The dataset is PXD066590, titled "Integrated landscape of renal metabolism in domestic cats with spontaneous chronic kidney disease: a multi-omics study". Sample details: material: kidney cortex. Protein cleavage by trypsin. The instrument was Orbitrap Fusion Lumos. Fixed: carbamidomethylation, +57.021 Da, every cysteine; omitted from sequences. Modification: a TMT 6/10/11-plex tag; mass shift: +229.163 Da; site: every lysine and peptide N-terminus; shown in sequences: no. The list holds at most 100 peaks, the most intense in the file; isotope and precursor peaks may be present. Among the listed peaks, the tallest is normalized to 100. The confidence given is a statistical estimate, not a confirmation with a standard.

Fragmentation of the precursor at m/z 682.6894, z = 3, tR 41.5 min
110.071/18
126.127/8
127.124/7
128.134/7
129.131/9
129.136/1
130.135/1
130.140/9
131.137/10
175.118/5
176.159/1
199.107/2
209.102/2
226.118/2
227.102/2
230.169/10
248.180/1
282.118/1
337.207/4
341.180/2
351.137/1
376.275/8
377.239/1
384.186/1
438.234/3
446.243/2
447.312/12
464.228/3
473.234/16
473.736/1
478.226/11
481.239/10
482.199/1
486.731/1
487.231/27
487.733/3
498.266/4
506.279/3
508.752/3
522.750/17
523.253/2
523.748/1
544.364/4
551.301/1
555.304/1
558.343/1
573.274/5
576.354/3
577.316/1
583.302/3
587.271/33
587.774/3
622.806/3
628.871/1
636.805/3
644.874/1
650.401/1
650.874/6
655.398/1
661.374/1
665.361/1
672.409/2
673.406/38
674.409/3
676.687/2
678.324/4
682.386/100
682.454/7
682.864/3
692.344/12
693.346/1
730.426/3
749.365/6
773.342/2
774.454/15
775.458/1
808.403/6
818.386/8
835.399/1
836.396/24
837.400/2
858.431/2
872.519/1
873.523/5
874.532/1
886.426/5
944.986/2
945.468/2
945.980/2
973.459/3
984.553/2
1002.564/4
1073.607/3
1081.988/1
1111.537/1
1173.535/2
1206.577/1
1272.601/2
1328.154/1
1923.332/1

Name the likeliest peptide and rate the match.
FEAN(+0.98)GSHAEVTPEAK
ID confidence: very high, 99%

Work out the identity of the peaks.
| m/z | ion |
|---|---|
| 376.275 | y1 |
| 447.312 | y2 |
| 576.354 | y3 |
| 673.406 | y4 |
| 337.207 | y4^2+ |
| 774.454 | y5 |
| 873.523 | y6 |
| 1002.564 | y7 |
| 1073.607 | y8 |
| 377.239 | b1 |
| 506.279 | b2 |
| 577.316 | b3 |
| 692.344 | b4 |
| 749.365 | b5 |
| 836.396 | b6 |
| 973.459 | b7 |
| 487.231 | b7^2+ |
| 522.750 | b8^2+ |
| 1173.535 | b9 |
| 587.271 | b9^2+ |
| 1272.601 | b10 |
| 636.805 | b10^2+ |
| 558.343 | y3-H2O |
| 655.398 | y4-H2O |
| 984.553 | y7-H2O |
| 818.386 | b6-H2O |
| 478.226 | b7-H2O^2+ |
| 678.324 | b11-H2O^2+ |
| 808.403 | a6 |
| 676.687 | prec-H2O^3+ |
| 199.107 | int TP |
| 209.102 | int HA |
| 227.102 | int PE |
| 282.118 | int GSH |
| 110.071 | immonium H |
| 230.169 | tag ion |
| 126.127 | tag reporter |
| 127.124 | tag reporter |
| 128.134 | tag reporter |
| 129.131 | tag reporter |
| 129.136 | tag reporter |
| 130.135 | tag reporter |
| 130.140 | tag reporter |
| 131.137 | tag reporter |
| 487.733 | b7^2+ isotope |
| 523.253 | b8^2+ isotope |
| 587.774 | b9^2+ isotope |
| 674.409 | y4 isotope |
| 693.346 | b4 isotope |
| 775.458 | y5 isotope |
| 837.400 | b6 isotope |
| 874.532 | y6 isotope |